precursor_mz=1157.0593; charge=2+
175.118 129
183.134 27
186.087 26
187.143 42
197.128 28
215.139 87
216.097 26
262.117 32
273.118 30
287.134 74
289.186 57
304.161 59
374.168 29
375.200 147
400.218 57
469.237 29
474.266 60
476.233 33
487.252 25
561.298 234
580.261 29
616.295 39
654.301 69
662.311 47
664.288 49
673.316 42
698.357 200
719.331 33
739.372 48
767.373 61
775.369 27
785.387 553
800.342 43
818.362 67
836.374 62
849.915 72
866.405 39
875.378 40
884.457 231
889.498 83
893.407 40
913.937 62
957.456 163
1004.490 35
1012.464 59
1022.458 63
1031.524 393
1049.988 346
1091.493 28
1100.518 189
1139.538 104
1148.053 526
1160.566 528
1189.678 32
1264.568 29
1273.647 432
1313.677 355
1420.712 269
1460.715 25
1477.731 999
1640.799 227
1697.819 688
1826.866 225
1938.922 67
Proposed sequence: LTGQSEGYGFIEFVSHSVAER [confident]
Formula: C103H153N27O34; Monoisotopic mass: 2312.1073 Da; Share of listed intensity explained: 87%; Precursor neutral mass: 2312.104 Da
Assignments: 175.118 is y1, 304.161 is y2, 375.200 is y3, 474.266 is y4, 561.298 is y5, 698.357 is y6, 785.387 is y7, 884.457 is y8, 1031.524 is y9, 1160.566 is y10, 1273.647 is y11, 1420.712 is y12, 1477.731 is y13, 739.372 is y13++, 1640.799 is y14, 1697.819 is y15, 1826.866 is y16, 913.937 is y16++, 957.456 is y17++, 1049.988 is y19++, 1100.518 is y20++, 215.139 is b2, 400.218 is b4, 487.252 is b5, 616.295 is b6, 673.316 is b7, 836.374 is b8, 893.407 is b9, 1938.922 is b18, 287.134 is y2-NH3, 767.373 is y7-H2O, 1460.715 is y13-NH3, 1012.464 is y18-H2O++, 197.128 is b2-H2O, 469.237 is b5-H2O, 818.362 is b8-H2O, 875.378 is b9-H2O, 1022.458 is b10-H2O, 1264.568 is b12-H2O, 187.143 is a2, 1148.053 is p-H2O++, 186.087 is internal GQ, 216.097 is internal QS, 273.118 is internal GQS, 374.168 is internal TGQS

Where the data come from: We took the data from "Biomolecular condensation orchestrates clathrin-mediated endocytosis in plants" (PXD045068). The biological material was derived from Arabidopsis thaliana. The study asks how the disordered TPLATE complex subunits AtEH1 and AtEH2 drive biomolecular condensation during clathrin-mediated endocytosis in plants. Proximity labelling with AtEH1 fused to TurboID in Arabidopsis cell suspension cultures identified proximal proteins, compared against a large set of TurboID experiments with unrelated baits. Conditions of this sample: strain: PSB-D; material: cell suspension culture. Protein digestion was performed with trypsin. Measurements were performed with Q Exactive as the instrument.